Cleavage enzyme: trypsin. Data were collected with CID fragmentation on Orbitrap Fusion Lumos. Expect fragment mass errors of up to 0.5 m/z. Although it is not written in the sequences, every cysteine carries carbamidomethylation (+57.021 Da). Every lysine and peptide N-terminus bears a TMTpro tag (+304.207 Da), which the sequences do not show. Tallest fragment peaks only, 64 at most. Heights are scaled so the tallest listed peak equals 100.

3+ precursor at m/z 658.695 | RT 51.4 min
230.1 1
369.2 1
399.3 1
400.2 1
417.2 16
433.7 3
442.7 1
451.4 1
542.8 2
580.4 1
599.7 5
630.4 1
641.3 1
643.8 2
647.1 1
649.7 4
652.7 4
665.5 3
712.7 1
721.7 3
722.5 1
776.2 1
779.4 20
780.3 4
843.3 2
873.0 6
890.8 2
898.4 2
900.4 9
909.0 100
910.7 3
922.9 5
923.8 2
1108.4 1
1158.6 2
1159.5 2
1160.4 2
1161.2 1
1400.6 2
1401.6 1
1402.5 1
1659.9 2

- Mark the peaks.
  417.2 y3; 433.7 b2²⁺; 542.8 b4²⁺; 599.7 b5²⁺; 665.5 b6²⁺; 721.7 b7²⁺; 779.4 b8²⁺; 900.4 b10²⁺; 652.7 prec-H2O³⁺

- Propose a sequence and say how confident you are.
  KEAFNMIDQNR
Probability correct: 99%

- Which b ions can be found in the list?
  b2, b4, b5, b6, b7, b8 and b10.

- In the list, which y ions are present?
  y3.